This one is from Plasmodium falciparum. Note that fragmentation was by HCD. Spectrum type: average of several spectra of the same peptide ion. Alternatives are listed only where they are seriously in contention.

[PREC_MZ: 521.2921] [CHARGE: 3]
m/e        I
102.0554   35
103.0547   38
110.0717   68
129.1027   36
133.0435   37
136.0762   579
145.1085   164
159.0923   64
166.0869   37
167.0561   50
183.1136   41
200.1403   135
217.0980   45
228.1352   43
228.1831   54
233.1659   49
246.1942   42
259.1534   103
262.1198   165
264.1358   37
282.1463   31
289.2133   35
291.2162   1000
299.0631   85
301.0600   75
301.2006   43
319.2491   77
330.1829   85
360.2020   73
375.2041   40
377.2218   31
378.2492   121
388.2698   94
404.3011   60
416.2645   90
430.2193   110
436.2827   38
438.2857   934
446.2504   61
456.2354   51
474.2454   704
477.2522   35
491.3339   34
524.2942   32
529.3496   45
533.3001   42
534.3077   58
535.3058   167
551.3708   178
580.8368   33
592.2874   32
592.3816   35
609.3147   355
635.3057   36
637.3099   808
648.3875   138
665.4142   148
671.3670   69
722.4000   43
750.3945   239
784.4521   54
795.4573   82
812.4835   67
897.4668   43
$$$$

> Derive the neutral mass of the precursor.
Subtract 1.00728 from the m/z and multiply the result by 3: 1560.854 Da.

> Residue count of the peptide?
Its length is 10 residues.

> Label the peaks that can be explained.
291.2162,y(1)
438.2857,y(2)
551.3708,y(3)
665.4142,y(4)
812.4835,y(5)
259.1534,b(1)
360.2020,b(2)
474.2454,b(3)
637.3099,b(4)
750.3945,b(5)
897.4668,b(6)
648.3875,y(4)-NH3
795.4573,y(5)-NH3
456.2354,b(3)-H2O
446.2504,a(3)
609.3147,a(4)
722.4000,a(5)
200.1403,internal NL-CO
228.1352,internal NL
262.1198,internal FN
375.2041,internal LFN
136.0762,imm(Y)
145.1085,whole tag

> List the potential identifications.
[iTRAQ4plex]-NTNYLFNLFK[iTRAQ4plex], 0.99

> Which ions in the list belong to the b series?
b1, b2, b3, b4, b5 and b6.

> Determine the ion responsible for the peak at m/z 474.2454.
The peak at m/z 474.2454 belongs to b(3), i.e. the first 3 residues (NTN), charge 1+.